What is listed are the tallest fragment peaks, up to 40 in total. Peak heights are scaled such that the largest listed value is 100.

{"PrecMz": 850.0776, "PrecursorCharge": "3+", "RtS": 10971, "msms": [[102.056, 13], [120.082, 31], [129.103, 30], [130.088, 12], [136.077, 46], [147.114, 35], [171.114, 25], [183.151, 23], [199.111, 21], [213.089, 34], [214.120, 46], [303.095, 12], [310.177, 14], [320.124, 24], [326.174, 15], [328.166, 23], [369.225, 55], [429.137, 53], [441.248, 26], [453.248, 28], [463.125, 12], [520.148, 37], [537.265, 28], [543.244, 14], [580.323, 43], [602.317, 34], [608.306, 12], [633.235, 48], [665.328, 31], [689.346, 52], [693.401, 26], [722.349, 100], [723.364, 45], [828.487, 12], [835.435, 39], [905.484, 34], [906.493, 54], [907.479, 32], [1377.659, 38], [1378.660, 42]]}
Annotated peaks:
147.114  y1 +K
537.265  y5
608.306  y6 +A
665.328  y7 +G
722.349  y8 +G
835.435  y9 +I
1377.659  y15
689.346  y15^2
129.103  y1-H2O
130.088  y1-NH3
328.166  int(NVN)
441.248  int(NVNI)
543.244  int(PTSGAE)
102.056  E immonium
120.082  F immonium
1378.660  y15 isotope
Possible peptides:
  [Acetyl]-GSDC[Carbamidomethyl]GIVNVNIPTSGAEIGGAFGGEK | 90%
PTMs: acetylation on the N-terminus and carbamidomethylation on C4; Formula: C107H170N30O40S; Precursor mass error: +7.8 ppm; Protein: Alpha-aminoadipic semialdehyde dehydrogenase (ALDH7A1, P49419); Location: 475-500; Taxon: Homo sapiens; Measured neutral mass: 2547.211 Da

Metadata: The specimen is from Homo sapiens. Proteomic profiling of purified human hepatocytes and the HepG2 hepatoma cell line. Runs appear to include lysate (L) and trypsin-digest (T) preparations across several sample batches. Peptides were generated by digestion with trypsin. Fragmentation mode: HCD.